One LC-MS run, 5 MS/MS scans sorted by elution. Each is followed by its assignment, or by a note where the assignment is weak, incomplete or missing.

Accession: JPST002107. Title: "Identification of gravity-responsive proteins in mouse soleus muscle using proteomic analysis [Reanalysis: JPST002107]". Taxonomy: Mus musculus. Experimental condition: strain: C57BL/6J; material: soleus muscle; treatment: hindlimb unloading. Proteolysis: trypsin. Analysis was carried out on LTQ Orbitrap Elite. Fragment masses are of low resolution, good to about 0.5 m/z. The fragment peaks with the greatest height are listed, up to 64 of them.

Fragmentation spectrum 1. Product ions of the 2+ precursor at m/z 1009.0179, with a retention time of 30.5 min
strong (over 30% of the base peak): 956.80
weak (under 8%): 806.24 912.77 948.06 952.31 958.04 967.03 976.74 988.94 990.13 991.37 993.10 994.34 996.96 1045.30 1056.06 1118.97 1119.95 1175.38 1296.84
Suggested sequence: none found

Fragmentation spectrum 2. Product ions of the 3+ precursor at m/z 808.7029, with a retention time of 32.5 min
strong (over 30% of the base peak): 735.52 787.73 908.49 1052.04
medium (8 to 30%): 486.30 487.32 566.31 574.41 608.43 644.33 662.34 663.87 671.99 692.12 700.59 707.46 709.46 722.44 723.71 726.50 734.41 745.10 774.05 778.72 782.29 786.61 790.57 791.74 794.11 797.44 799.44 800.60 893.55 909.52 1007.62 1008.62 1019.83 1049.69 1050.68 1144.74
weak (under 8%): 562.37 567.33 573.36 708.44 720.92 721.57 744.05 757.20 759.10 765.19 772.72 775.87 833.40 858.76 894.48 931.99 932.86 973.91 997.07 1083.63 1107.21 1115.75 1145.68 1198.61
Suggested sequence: [+57.0215]-HQGVM[+15.9949]VGMGQKDSYVGDEAQSK
ID confidence: speculative, 25%
Also possible: [+57.0215]-HQGVMVGM[+15.9949]GQKDSYVGDEAQSK (speculative, 10%); H[+57.0215]QGVM[+15.9949]VGMGQKDSYVGDEAQSK (speculative, 5%)
Peaks accounted for for the leading candidate:
y5 562.37
y7 734.41
y8 833.40
y10 1083.63
y11 1198.61
y12^2 663.87
y21^2 1115.75
b7 782.29
b17^2 931.99
b12-H2O^2 662.34
b14-H2O^2 or b14-NH3^2 787.73

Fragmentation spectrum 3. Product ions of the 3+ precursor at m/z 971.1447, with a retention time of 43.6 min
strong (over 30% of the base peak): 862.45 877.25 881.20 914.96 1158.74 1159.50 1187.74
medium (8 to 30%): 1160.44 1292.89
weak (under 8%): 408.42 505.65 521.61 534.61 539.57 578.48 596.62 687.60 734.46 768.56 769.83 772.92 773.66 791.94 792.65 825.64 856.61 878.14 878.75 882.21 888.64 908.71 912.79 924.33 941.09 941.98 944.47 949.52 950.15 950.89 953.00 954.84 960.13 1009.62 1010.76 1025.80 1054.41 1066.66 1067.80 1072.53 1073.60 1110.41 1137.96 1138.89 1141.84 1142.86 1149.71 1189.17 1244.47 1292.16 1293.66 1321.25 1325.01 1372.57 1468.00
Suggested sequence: GLTGPIGPP[+15.9949]GPAGAP[+15.9949]GDKGEAGP[+15.9949]SGPP[+15.9949]GPTGAR
ID confidence: speculative, 30%
Also possible: none in contention
Peaks accounted for:
y8 768.56
y9 825.64
y11 1025.80
y16 1468.00
y19^2 877.25
y25^2 1110.41
y26^2 1158.74
y30^3 881.20
b6 539.57
b7 596.62
b5-H2O 408.42
b6-H2O 521.61
b14-H2O 1141.84
b14-H2O M+1 1142.86

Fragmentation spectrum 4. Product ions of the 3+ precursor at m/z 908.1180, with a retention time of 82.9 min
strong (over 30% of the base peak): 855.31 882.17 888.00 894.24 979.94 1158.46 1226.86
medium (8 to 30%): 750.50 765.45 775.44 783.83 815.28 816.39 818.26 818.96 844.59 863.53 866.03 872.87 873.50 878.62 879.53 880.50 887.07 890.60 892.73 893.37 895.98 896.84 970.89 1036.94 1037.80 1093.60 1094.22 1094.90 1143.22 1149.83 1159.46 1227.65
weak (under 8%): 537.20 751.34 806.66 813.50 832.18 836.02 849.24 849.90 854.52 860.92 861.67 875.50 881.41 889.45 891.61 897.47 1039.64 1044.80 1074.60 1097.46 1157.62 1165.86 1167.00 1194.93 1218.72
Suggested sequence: [+43.0058]-VQHELDEAEERADIAESQVNKLR
ID confidence: fair, 80%
Also possible: none in contention
Peaks accounted for:
y7 844.59
y10 1157.62
y13^2 750.50
y14^2 815.28
y15^2 879.53
y17^2 979.94
y18^2 1036.94
y19^2 1093.60
y20^2 1158.46
y21^2 1226.86
y21^3 818.26
b4 537.20
b6 765.45
b7 894.24
b13^2 783.83
b15^2 875.50

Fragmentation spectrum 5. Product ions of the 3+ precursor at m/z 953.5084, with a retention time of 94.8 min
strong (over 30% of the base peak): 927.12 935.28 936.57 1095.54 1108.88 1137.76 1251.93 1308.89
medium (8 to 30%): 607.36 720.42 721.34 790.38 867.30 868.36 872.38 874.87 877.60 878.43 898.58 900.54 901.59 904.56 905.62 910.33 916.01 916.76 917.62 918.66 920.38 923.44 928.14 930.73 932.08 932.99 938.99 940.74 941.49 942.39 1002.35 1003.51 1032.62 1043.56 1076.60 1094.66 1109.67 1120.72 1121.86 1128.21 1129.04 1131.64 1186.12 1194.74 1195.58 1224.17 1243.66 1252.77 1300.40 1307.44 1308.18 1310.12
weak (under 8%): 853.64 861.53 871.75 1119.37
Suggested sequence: LNKDD[+57.0215]PIGNINLAMEIAEKHLDIPK
ID confidence: speculative, 20%
Also possible: [+57.0215]-LNKDDPIGNINLAMEIAEKHLDIPK (speculative, 10%); LNK[+57.0215]DDPIGNINLAMEIAEKHLDIPK (speculative, 5%)
Peaks accounted for for the leading candidate:
y15^2 861.53
y20^2 1108.88
b7 853.64
b17^2 940.74
b10-NH3 1120.72
b10 or b20^2 1137.76
b22^2 or b11 1251.93